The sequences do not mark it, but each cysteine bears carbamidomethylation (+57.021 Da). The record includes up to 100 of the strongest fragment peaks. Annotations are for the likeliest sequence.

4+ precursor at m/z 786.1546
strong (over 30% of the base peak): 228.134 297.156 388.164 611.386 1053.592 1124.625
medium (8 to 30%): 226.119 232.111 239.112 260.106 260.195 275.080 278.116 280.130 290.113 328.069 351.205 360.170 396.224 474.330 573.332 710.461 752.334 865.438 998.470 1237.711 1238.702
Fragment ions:
mz,ion
260.195,y2 +LK
474.330,y4 +TL
611.386,y5 +H
710.461,y6 +V
1053.592,y9 +DEV
1124.625,y10 +A
1237.711,y11 +L
228.134,b2 +LN
388.164,b3 +C
360.170,a3
232.111,int CV-CO
239.112,int TH
260.106,int CV
275.080,int NC
Possible sequences:
1. LNCVGGGETHNVFVYGSLLADEVVHTLLK 90%
Mods: only the fixed ones | Calculated mass: 3140.5965 Da | From protein: Putative gamma-glutamylcyclotransferase (LOC100794072, C6TFS9) | Neutral mass: 3140.589 Da | Order taken from the database: L1-N2, V4-L18, D21-V23, T26-L27, L28-K29

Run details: The sample under study is from Glycine max. The sample: material: leaf; setting: growth chamber, vermiculite; time: 28 days after planting. The sample was digested using trypsin. Instrument | Q Exactive HF.